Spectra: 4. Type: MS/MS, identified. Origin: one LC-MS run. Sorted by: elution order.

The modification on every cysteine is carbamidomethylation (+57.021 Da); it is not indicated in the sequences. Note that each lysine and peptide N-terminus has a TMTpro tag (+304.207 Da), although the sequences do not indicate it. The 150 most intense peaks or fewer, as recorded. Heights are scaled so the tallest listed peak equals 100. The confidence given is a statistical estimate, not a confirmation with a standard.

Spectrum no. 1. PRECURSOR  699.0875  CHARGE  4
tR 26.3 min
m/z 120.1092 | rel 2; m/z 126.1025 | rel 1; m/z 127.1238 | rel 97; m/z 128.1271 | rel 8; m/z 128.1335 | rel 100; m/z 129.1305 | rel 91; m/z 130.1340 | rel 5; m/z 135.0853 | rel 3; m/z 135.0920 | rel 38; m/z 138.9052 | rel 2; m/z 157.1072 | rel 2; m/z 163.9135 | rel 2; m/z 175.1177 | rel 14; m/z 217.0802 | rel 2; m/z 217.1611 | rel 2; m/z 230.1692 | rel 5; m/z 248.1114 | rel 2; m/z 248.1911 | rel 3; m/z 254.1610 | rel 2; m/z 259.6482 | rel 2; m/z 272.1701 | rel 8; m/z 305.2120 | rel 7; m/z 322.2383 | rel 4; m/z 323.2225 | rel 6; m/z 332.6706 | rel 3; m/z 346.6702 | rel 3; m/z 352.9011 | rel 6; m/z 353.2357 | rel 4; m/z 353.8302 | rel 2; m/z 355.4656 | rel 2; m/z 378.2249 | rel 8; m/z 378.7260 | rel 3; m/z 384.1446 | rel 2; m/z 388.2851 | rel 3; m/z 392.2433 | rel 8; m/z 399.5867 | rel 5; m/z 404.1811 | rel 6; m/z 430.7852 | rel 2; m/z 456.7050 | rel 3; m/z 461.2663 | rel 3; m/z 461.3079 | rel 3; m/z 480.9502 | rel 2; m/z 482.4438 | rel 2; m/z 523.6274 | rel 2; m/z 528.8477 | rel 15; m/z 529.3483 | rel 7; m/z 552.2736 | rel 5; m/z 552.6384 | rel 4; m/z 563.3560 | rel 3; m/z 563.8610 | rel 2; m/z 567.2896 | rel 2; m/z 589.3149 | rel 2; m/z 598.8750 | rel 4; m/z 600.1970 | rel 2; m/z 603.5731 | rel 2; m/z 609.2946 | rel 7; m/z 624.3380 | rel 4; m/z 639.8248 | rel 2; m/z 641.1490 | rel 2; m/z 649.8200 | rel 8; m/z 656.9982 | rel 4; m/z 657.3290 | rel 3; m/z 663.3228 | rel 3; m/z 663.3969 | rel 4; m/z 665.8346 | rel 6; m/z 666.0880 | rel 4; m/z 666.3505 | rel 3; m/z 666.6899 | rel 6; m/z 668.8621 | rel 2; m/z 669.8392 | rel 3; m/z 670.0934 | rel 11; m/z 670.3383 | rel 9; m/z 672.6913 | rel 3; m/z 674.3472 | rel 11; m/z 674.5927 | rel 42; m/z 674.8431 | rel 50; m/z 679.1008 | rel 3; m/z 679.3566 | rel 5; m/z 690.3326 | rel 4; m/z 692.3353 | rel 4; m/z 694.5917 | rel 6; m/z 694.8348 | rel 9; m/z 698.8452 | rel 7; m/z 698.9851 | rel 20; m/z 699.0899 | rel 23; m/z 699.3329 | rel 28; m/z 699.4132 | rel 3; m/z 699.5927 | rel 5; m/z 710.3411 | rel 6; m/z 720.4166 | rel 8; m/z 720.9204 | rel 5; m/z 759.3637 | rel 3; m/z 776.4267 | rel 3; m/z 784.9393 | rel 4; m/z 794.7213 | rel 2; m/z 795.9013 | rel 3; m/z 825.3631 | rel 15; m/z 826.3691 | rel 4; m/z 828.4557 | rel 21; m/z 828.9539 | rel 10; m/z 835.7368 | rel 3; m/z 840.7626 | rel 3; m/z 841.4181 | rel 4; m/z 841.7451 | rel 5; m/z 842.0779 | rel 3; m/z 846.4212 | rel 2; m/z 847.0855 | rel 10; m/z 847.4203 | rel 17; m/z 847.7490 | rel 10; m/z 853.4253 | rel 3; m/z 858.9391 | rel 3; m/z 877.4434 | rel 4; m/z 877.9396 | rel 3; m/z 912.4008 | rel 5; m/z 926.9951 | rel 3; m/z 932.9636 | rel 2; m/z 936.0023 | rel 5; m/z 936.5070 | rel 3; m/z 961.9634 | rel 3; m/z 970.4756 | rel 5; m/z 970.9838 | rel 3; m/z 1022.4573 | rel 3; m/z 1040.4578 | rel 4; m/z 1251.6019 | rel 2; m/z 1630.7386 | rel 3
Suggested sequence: SCGTDSQSENEAS[Phospho]PVKRPR
Estimated confidence: 0.99
Chemical formula: C98[13C]14H188N31[15N]4O43PS
Intensity explained: 63%
Precursor neutral mass: 2792.321 Da
What each peak is: 128.1335 = tag reporter | 127.1238 = tag reporter | 129.1305 = tag reporter | 674.8431 = precursor-H3PO4^4+ isotope | 674.5927 = precursor-H3PO4^4+ | 699.0899 = precursor^4+ | 828.4557 = y12-H3PO4^2+ | 825.3631 = b5 | 528.8477 = y6^2+ | 175.1177 = y1 | 828.9539 = y12-H3PO4^2+ isotope | 694.8348 = precursor-NH3^4+ | 272.1701 = y2 | 720.4166 = y10-H3PO4^2+ | 392.2433 = b1 | 128.1271 = tag reporter | 529.3483 = y6^2+ isotope | 305.2120 = intact tag | 609.2946 = b3 | 352.9011 = y6^3+ | 710.3411 = b4 | 694.5917 = precursor-H2O^4+ | 912.4008 = b6 | 130.1340 = tag reporter | 552.2736 = b2 | 720.9204 = y10-H3PO4^2+ isotope | 936.0023 = y14-H3PO4^2+ | 1040.4578 = b7 | 784.9393 = y11-H3PO4^2+ | 656.9982 = y14^3+ | 877.4434 = y12^2+ | 598.8750 = y8-H3PO4^2+ | 826.3691 = b5 isotope | 663.3969 = y9-H3PO4^2+ | 353.2357 = y6^3+ isotope | 692.3353 = b4-H2O | 936.5070 = y14-H3PO4^2+ isotope | 657.3290 = y14^3+ isotope | 563.3560 = y7-H3PO4^2+ | 877.9396 = y12^2+ isotope | 563.8610 = y7-H3PO4^2+ isotope | 157.1072 = y1-H2O | 932.9636 = y13-NH3^2+ | 254.1610 = y2-H2O | 217.0802 = internal TD | 430.7852 = y4^2+

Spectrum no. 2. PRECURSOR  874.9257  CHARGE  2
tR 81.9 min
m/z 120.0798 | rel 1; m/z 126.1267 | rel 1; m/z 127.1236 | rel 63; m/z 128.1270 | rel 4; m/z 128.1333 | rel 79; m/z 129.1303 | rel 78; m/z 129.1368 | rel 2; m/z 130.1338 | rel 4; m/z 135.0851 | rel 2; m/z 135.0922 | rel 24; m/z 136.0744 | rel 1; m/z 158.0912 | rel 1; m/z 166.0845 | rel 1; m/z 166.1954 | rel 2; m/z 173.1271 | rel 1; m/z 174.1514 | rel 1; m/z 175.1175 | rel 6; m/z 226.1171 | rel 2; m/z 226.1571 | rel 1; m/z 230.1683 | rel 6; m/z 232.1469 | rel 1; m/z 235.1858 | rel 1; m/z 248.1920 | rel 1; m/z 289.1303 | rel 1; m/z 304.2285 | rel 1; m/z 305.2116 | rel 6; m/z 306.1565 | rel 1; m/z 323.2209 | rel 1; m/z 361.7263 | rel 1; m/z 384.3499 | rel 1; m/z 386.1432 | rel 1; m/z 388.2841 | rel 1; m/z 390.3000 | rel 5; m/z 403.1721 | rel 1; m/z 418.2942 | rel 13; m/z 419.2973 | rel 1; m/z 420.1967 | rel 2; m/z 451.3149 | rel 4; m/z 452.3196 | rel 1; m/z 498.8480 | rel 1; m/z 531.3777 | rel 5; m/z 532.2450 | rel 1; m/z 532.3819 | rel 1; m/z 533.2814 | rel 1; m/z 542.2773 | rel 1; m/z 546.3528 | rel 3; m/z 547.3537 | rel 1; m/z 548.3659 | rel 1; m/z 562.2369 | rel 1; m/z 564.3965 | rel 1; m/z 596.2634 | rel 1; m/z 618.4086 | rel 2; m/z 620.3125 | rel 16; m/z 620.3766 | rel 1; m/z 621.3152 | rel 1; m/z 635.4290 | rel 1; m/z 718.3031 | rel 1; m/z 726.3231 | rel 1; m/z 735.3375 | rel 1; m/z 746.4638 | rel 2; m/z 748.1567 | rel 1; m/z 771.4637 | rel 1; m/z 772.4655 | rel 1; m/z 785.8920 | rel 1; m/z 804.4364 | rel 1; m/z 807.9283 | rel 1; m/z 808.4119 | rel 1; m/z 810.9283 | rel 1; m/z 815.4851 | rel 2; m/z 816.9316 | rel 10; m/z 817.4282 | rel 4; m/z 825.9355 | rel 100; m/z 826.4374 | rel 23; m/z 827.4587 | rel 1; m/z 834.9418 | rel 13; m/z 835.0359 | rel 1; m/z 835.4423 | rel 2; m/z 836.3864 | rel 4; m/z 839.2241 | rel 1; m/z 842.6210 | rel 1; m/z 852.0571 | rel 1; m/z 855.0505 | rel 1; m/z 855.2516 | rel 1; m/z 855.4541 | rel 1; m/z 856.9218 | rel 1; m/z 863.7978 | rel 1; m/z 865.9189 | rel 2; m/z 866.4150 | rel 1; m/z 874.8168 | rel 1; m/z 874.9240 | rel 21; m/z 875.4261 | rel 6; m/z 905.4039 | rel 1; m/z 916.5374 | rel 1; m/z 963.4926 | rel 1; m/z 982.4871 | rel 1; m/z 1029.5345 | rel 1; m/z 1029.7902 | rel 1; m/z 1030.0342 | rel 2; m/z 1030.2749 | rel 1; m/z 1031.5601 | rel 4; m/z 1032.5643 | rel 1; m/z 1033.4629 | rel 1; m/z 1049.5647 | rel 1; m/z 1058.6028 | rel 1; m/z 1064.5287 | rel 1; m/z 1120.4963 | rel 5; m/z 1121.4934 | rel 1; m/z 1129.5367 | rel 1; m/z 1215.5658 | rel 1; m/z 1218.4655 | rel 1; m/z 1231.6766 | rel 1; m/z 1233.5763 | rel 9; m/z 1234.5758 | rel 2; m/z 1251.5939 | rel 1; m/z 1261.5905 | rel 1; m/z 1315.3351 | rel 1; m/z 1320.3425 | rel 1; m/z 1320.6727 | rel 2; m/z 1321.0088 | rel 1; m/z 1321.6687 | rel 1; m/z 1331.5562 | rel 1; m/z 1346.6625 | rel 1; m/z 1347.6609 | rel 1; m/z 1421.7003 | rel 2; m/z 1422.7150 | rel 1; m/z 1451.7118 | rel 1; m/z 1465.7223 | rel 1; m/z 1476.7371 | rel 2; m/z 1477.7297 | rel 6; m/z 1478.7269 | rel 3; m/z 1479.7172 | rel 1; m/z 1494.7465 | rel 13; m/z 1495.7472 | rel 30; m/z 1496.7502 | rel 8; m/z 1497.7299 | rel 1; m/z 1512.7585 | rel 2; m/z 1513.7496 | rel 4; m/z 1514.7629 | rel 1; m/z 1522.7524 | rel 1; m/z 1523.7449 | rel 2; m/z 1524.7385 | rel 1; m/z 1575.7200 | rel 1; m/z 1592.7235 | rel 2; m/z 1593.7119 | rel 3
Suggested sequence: ILSQS[Phospho]TDSLNMR
Estimated confidence: 0.98
Chemical formula: C63[13C]7H123N18[15N]2O27PS
Intensity explained: 70%
Precursor neutral mass: 1747.837 Da
What each peak is: 825.9355 = precursor-H3PO4^2+ | 128.1333 = tag reporter | 129.1303 = tag reporter | 127.1236 = tag reporter | 826.4374 = precursor-H3PO4^2+ isotope | 874.9240 = precursor^2+ | 620.3125 = y5 | 418.2942 = b1 | 1233.5763 = y11-H3PO4 | 175.1175 = y1 | 305.2116 = intact tag | 875.4261 = precursor^2+ isotope | 531.3777 = b2 | 390.3000 = a1 | 1120.4963 = y10-H3PO4 | 1031.5601 = b7-H3PO4 | 128.1270 = tag reporter | 130.1338 = tag reporter | 836.3864 = y7 | 129.1368 = tag reporter | 815.4851 = b5-H3PO4 | 865.9189 = precursor-H2O^2+ | 618.4086 = b3 | 746.4638 = b4 | 1234.5758 = y11-H3PO4 isotope | 420.1967 = y3 | 306.1565 = y2 | 158.0912 = y1-NH3 | 621.3152 = y5 isotope | 1331.5562 = y11 | 1033.4629 = y9-H3PO4 | 735.3375 = y6 | 533.2814 = y4 | 1032.5643 = b7-H3PO4 isotope | 403.1721 = y3-NH3 | 289.1303 = y2-NH3 | 916.5374 = b6-H3PO4 | 1129.5367 = b7 | 905.4039 = y8-H3PO4 | 126.1267 = tag reporter | 1231.6766 = b9-H3PO4 | 1121.4934 = y10-H3PO4 isotope | 866.4150 = precursor-H2O^2+ isotope | 1218.4655 = y10 | 532.3819 = b2 isotope | 419.2973 = b1 isotope

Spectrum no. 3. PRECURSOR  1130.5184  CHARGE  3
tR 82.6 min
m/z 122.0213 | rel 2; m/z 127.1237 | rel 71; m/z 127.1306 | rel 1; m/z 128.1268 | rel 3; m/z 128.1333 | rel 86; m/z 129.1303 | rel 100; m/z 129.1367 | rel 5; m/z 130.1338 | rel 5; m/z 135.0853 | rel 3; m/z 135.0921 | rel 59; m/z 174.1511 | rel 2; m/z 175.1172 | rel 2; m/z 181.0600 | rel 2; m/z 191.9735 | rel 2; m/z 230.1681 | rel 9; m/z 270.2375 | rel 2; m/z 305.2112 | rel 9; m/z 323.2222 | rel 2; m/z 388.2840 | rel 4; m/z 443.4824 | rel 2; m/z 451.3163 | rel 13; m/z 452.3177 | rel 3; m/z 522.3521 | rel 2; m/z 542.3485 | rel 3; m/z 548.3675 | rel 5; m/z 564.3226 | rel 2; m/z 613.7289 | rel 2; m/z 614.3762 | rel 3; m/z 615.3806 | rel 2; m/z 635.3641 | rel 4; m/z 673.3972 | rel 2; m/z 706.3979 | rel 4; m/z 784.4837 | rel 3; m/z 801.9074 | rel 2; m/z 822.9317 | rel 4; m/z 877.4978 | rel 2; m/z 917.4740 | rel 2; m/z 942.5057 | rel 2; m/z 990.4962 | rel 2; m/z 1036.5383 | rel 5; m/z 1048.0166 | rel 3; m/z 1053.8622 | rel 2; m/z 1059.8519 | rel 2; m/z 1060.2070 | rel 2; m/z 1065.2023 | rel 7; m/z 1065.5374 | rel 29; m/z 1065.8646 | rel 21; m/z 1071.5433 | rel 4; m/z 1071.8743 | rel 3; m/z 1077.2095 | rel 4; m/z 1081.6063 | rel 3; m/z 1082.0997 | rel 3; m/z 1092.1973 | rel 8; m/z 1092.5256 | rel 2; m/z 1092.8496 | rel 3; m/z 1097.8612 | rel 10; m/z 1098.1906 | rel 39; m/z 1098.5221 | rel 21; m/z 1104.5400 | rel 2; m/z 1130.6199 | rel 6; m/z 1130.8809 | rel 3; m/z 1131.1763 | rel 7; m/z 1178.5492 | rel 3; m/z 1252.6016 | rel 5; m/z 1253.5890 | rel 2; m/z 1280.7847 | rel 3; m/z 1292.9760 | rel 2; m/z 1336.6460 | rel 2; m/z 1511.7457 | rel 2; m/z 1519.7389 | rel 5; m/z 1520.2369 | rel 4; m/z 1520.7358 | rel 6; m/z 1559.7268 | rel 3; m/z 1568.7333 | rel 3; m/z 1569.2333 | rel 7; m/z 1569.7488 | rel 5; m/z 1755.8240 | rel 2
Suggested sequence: TSAAACAVTDLS[Phospho]DDS[Phospho]DFDEKAK
Estimated confidence: 0.90
Chemical formula: C118[13C]21H226N28[15N]6O56P2S
Intensity explained: 50%
Precursor neutral mass: 3388.533 Da
What each peak is: 129.1303 = tag reporter | 128.1333 = tag reporter | 127.1237 = tag reporter | 451.3163 = y1 | 1097.8612 = precursor-H3PO4^3+ | 305.2112 = intact tag | 130.1338 = tag reporter | 1252.6016 = b10 | 1036.5383 = b8 | 129.1367 = tag reporter | 635.3641 = b4 | 822.9317 = y9-H3PO4^2+ | 706.3979 = b5 | 128.1268 = tag reporter | 542.3485 = y4^2+ | 452.3177 = y1 isotope | 522.3521 = y2 | 673.3972 = y6^2+ | 564.3226 = b3 | 127.1306 = tag reporter

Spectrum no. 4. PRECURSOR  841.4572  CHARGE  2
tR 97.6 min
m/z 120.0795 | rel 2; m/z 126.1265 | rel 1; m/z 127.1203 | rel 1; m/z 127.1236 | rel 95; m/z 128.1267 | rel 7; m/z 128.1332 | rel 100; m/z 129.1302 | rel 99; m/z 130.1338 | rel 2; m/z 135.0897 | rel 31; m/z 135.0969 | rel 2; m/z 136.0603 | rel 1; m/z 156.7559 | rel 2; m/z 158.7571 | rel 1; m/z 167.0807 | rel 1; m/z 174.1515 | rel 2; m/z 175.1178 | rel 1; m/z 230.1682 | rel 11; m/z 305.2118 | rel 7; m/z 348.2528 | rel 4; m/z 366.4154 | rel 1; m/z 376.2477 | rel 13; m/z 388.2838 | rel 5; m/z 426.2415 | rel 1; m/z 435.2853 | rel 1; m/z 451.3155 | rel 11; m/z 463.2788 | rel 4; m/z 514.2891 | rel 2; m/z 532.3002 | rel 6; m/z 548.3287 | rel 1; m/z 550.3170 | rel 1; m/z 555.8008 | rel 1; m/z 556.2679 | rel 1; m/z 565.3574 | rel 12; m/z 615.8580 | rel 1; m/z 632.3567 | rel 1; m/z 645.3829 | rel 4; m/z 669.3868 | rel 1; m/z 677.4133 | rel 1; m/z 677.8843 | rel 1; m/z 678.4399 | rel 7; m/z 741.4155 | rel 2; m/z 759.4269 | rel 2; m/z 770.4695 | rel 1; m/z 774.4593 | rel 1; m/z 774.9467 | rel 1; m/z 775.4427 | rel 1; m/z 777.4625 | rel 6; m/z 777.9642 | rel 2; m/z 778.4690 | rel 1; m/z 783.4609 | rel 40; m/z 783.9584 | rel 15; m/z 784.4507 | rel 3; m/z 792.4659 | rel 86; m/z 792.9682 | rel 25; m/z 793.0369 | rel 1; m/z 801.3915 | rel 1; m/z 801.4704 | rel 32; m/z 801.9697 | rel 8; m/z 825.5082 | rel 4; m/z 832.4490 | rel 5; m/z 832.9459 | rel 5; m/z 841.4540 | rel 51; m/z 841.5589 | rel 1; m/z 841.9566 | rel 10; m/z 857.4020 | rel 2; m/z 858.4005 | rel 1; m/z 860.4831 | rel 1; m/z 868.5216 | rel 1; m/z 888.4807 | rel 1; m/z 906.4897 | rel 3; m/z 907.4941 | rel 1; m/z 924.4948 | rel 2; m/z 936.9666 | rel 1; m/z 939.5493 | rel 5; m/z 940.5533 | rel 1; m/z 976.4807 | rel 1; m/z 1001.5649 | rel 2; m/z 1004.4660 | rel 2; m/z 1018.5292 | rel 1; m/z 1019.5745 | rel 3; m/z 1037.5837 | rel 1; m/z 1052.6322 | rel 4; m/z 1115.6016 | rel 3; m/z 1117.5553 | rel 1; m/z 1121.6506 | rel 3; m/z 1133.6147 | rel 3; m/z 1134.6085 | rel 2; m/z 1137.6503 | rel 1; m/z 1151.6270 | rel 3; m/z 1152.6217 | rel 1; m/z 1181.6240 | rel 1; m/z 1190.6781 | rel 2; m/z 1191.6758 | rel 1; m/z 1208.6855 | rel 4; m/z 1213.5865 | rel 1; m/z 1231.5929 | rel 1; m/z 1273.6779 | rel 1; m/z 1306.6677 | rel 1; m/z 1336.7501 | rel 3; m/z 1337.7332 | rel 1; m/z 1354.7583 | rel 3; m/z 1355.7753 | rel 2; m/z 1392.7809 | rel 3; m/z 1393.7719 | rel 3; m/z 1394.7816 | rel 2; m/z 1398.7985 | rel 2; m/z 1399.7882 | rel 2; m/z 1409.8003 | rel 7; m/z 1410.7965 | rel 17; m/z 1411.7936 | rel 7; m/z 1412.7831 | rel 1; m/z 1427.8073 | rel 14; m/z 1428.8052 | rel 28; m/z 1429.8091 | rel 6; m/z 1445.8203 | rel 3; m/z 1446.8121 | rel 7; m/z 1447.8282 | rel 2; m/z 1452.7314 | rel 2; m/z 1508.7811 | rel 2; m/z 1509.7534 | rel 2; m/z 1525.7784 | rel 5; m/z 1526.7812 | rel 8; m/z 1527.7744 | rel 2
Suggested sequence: ASS[Phospho]LNFLNK
Estimated confidence: 0.99
Chemical formula: C60[13C]14H123N14[15N]4O23P
Intensity explained: 64%
Precursor neutral mass: 1680.900 Da
What each peak is: 128.1332 = tag reporter | 129.1302 = tag reporter | 127.1236 = tag reporter | 792.4659 = precursor-H3PO4^2+ | 841.4540 = precursor^2+ | 792.9682 = precursor-H3PO4^2+ isotope | 376.2477 = b1 | 565.3574 = y2 | 451.3155 = y1 | 841.9566 = precursor^2+ isotope | 305.2118 = intact tag | 128.1267 = tag reporter | 678.4399 = y3 | 532.3002 = b3-H3PO4 | 832.4490 = precursor-H2O^2+ | 832.9459 = precursor-H2O^2+ isotope | 939.5493 = y5 | 1208.6855 = y8-H3PO4 | 348.2528 = a1 | 1052.6322 = y6 | 825.5082 = y4 | 645.3829 = b4-H3PO4 | 463.2788 = b2 | 906.4897 = b6-H3PO4 | 1121.6506 = y7-H3PO4 | 1133.6147 = b8-H3PO4 | 1019.5745 = b7-H3PO4 | 759.4269 = b5-H3PO4 | 857.4020 = b5 | 130.1338 = tag reporter | 1134.6085 = b8-H3PO4 isotope | 120.0795 = immonium F | 1004.4660 = b6 | 1117.5553 = b7 | 1231.5929 = b8 | 907.4941 = b6-H3PO4 isotope | 940.5533 = y5 isotope | 1306.6677 = y8 | 127.1203 = tag reporter | 858.4005 = b5 isotope | 435.2853 = a2 | 1213.5865 = b8-H2O | 548.3287 = y2-NH3 | 126.1265 = tag reporter

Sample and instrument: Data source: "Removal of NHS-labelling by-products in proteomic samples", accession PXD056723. Species listed for the study: Homo sapiens and Bos taurus. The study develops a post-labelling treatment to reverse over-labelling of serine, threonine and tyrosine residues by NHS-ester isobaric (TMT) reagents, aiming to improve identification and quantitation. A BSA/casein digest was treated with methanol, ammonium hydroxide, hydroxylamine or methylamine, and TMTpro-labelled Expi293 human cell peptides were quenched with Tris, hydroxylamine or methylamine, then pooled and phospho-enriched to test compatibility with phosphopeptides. Recorded for this sample: strain: Expi293; material: cell line tryptic peptides; treatment: pooled quench conditions; extract: phosphopeptide enriched (Zr IMAC); pooled channels: Tris, hydroxylamine, methylamine quench. Proteins were proteolysed with trypsin. The peptide ions were fragmented by HCD; the mass spectrometer was Orbitrap Ascend.